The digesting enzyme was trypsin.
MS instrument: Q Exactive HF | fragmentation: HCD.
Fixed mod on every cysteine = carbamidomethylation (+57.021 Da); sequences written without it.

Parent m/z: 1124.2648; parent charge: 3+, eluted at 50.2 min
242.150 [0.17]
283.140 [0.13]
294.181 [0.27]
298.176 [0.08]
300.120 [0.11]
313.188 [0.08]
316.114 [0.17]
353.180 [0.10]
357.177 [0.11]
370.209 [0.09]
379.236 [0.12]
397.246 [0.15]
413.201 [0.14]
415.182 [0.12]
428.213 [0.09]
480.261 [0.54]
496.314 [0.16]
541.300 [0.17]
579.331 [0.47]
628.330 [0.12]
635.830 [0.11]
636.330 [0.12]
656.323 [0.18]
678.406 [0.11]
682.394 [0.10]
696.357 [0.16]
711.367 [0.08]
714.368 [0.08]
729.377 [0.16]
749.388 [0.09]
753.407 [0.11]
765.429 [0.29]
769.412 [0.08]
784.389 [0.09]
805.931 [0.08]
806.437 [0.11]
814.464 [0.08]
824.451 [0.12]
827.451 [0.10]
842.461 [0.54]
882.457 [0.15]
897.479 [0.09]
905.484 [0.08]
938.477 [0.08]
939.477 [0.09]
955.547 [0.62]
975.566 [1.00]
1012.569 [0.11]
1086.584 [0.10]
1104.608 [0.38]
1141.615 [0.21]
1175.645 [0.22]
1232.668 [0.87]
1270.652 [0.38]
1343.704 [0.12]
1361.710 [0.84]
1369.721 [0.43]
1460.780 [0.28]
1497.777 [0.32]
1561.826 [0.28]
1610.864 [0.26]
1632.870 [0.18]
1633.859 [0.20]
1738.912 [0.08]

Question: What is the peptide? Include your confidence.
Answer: KPSDISTIIGEEVQLQATVEGAEPISVVWFK, 0.99

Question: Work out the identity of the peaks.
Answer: y2 +FK (294.181), y3 +W (480.261), y4 +V (579.331), y6 +SV (765.429), y8 +PI (975.566), y9 +E (1104.608), y10 +A (1175.645), y11 +G (1232.668), y12 +E (1361.710), y13 +V (1460.780), y14 +T (1561.826), y15 +A (1632.870), b3 +KPS (313.188), b4 +D (428.213), b5 +I (541.300), b6 +S (628.330), b7 +T (729.377), b8 +I (842.461), b9 +I (955.547), b10 +G (1012.569), b11 +E (1141.615), b12 +E (1270.652), b12 2+ (635.830), b13 +V (1369.721), b14 +Q (1497.777), b14 2+ (749.388), b15 +L (1610.864), b15 2+ (805.931), b16 +Q (1738.912), b17 2+ +A (905.484), y12-H2O (1343.704), b7-H2O (711.367), b8-H2O (824.451), a8 (814.464), int(QL) (242.150), int(PIS) (298.176), int(PSD) (300.120), int(GEE) (316.114), int(EVQ) (357.177), int(QLQ) (370.209), int(PISV) (397.246), int(PSDI) (413.201), int(GEEV) (415.182), int(PISVV) (496.314), int(PISVVW) (682.394), b12 2+ iso1 (636.330), b15 2+ iso1 (806.437)

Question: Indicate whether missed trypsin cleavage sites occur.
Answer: No, none.